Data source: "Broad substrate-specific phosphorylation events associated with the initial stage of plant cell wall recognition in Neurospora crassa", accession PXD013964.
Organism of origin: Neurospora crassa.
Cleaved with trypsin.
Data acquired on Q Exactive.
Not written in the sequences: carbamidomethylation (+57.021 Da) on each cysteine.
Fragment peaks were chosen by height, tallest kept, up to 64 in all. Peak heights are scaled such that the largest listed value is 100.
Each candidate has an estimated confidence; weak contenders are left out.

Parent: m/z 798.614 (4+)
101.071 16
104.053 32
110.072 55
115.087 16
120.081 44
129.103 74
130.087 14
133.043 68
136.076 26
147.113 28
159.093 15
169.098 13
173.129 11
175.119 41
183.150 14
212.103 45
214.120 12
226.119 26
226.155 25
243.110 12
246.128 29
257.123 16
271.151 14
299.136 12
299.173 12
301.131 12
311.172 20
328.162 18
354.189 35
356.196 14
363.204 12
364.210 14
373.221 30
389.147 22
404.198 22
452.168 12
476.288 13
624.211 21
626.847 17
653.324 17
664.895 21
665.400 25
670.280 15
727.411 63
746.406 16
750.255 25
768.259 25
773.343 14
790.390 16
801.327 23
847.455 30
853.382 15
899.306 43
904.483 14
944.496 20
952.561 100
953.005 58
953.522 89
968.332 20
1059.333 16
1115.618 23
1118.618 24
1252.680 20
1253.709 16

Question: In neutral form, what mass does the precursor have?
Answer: Applying (m/z − 1.00728) × 4 yields 3190.427 Da.

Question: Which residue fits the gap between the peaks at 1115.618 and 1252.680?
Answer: Gap: 137.062 | Match: histidine (H) | Residue mass: 137.059

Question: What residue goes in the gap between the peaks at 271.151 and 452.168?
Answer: Subtraction gives 181.017, which matches the residue mass of threonine (T) with phosphorylation (181.014).

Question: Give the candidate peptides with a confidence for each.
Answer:
* RNT[+79.9663]GDSGMCIDPNVNLDHYPKPTGVPTR 0.98

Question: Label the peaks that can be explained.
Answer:
104.053  immonium M
110.072  immonium H
133.043  immonium C(cam)
136.076  immonium Y
175.119  y1
212.103  internal PN
214.120  internal NV
226.155  internal PK
271.151  b2
301.131  internal HY
311.172  internal PNV
328.162  internal NVN
354.189  b3-H3PO4
356.196  y3-NH3
364.210  y7 2+
373.221  y3
389.147  internal CID
452.168  b3
624.211  b5
626.847  y11 2+
653.324  internal PNVNLD
670.280  b7-H3PO4
727.411  y7
750.255  b7-H2O
768.259  b7
801.327  b8-H3PO4
847.455  y15 2+
899.306  b8
904.483  y16 2+
944.496  y17-NH3 2+
952.561  y9
953.005  y17 2+
1059.333  b9
1115.618  y10
1252.680  y11

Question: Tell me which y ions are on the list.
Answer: y1, y3, y7, y9, y10, y11, y15, y16 and y17.

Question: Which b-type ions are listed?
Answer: b2, b3, b5, b7, b8 and b9.

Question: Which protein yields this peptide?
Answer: FYVE-type domain-containing protein (NCU08974, Q7S2Z5), residues 140 to 167.